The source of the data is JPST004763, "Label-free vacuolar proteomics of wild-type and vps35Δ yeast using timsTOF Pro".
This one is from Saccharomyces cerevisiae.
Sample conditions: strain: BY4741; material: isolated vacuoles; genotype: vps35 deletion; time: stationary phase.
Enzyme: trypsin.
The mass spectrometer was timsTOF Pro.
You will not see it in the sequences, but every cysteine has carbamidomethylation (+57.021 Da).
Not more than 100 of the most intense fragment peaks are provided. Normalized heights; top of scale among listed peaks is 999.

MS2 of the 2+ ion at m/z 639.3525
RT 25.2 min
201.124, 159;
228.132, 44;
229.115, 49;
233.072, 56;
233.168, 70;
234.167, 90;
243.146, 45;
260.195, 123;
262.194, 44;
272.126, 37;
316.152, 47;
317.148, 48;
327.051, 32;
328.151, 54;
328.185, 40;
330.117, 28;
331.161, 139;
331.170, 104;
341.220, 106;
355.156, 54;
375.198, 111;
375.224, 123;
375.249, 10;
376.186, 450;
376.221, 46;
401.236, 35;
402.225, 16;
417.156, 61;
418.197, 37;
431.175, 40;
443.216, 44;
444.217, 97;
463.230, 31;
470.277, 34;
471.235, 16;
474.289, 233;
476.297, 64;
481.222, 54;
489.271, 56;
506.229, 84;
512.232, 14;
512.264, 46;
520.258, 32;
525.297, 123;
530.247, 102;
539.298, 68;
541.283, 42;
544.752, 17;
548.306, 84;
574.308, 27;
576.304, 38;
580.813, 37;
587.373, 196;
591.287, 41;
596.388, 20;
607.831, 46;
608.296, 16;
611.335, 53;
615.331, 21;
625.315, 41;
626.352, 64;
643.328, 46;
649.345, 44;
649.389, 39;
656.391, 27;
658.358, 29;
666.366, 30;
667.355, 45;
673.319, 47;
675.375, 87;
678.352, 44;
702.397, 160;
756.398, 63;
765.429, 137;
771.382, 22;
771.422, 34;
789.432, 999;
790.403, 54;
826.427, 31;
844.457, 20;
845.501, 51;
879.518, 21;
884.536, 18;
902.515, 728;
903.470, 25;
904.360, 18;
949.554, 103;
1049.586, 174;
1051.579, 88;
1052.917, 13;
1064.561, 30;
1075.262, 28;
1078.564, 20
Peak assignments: y2+ +LK = 260.195, y3+ +D = 375.224, y4+ +V = 474.289, y5+ +I = 587.373, y6+ +D = 702.397, y7+ +S = 789.432, y8+ +L = 902.515, y9+ +F = 1049.586, y9++ = 525.297, b2+ +DI = 229.115, b3+ +F = 376.186, b4+ +L = 489.271, b5+ +S = 576.304, b8+ +DIV = 903.470, y7-H2O+ = 771.422, b6-H2O+ = 673.319, a2+ = 201.124, a5+ = 548.306, internal-LSD = 316.152, internal-DIV = 328.185
Interpretation: DIFLSDIVDLK
Match probability: 0.99
Modified residues: none | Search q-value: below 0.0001 | Protein: Inner nuclear membrane protein SRC1 (SRC1, Q03707) | Residues: 770-780 | Organism: Saccharomyces cerevisiae